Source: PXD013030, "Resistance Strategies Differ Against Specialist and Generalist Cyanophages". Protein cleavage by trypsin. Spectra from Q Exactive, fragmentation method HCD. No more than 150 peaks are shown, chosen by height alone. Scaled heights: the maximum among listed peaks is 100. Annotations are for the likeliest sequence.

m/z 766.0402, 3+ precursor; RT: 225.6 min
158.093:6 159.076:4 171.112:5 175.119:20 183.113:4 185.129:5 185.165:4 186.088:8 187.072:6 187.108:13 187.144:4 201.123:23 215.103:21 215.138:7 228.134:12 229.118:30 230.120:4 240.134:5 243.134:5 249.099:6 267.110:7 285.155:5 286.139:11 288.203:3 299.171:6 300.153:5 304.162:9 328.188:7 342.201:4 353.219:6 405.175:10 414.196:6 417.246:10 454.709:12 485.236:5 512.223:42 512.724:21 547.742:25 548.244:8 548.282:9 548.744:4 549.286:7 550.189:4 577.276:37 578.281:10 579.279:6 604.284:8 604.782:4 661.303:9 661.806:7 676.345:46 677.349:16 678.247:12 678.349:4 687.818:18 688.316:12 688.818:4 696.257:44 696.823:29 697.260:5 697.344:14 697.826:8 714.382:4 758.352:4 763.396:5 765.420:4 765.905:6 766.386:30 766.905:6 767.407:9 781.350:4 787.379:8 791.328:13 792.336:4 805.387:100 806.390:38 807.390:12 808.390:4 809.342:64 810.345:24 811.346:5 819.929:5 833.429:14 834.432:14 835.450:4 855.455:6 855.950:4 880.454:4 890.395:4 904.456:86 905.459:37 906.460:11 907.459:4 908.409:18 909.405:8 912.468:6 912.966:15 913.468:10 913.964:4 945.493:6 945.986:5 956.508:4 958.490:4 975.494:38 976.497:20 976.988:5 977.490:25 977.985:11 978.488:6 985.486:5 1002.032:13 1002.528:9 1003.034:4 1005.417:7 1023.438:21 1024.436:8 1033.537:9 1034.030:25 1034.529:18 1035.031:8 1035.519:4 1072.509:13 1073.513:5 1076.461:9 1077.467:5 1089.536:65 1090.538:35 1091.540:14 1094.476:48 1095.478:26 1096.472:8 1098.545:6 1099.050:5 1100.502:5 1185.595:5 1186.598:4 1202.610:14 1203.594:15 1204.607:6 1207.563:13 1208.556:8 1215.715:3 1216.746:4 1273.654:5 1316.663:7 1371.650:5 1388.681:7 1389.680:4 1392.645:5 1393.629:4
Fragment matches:
y(1) +R: 175.12
y(2) +E: 304.16
y(3) +L: 417.25
y(4) +C[+57.0215]: 577.28
y(5) +V: 676.35
y(6) +E: 805.39
y(7) +V: 904.46
y(8) +A: 975.49
y(9) +N: 1089.54
y(10) +L: 1202.61
y(11) +A: 1273.65
y(12) +D: 1388.68
b(2) +EH: 267.11
b(7): 696.26
b(8) +I: 809.34
b(8)++: 405.18
b(9) +V: 908.41
b(9)++: 454.71
b(10) +D: 1023.44
b(10)++: 512.22
b(11) +A: 1094.48
b(11)++: 547.74
b(12) +L: 1207.56
b(12)++: 604.28
b(13)++ +N: 661.30
b(14) +A: 1392.65
b(14)++: 696.82
y(1)-NH3: 158.09
y(6)-H2O: 787.38
y(9)-NH3: 1072.51
y(10)-NH3: 1185.60
y(12)-NH3: 1371.65
b(2)-H2O: 249.10
b(5)-H2O: 550.19
b(7)-H2O: 678.25
b(8)-H2O: 791.33
b(9)-H2O: 890.40
b(11)-H2O: 1076.46
b(14)-H2O++: 687.82
a(8): 781.35
internal-GE-CO: 159.08
internal-AV: 171.11
internal-AI: 185.13
internal-NA: 186.09
internal-GE: 187.07
internal-VD-CO: 187.11
internal-VE-CO: 201.12
internal-VD: 215.10
internal-LE-CO: 215.14
internal-LN: 228.13
internal-VE: 229.12
internal-LE: 243.13
internal-NAV: 285.16
internal-VDA: 286.14
internal-ALN: 299.17
internal-DAL: 300.15
internal-IVD: 328.19
internal-DALN: 414.20
internal-VE iso1: 230.12
b(10)++ iso1: 512.72
b(11)++ iso1: 548.24
b(11)++ iso2: 548.74
y(4) iso1: 578.28
y(4) iso2: 579.28
b(12)++ iso1: 604.78
b(13)++ iso1: 661.81
y(5) iso1: 677.35
y(5) iso2: 678.35
b(14)-H2O++ iso1: 688.32
b(14)-H2O++ iso2: 688.82
b(7) iso1: 697.26
b(8)-H2O iso1: 792.34
y(6) iso1: 806.39
y(6) iso2: 807.39
y(6) iso3: 808.39
b(8) iso1: 810.35
b(8) iso2: 811.35
y(7) iso1: 905.46
y(7) iso2: 906.46
y(7) iso3: 907.46
b(9) iso1: 909.41
y(8) iso1: 976.50
b(10) iso1: 1024.44
y(9)-NH3 iso1: 1073.51
b(11)-H2O iso1: 1077.47
y(9) iso1: 1090.54
y(9) iso2: 1091.54
b(11) iso1: 1095.48
b(11) iso2: 1096.47
y(10)-NH3 iso1: 1186.60
b(12) iso1: 1208.56
y(12) iso1: 1389.68
Match: EHGEDGAIVDALNAVEVC[+57.0215]LER [90%]
Mods: carbamidomethylation on C18; Precursor mass error: +8.1 ppm; Share of listed intensity explained: 77%; Cleavages seen: 15 of 20; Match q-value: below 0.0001; Neutral mass: 2295.099 Da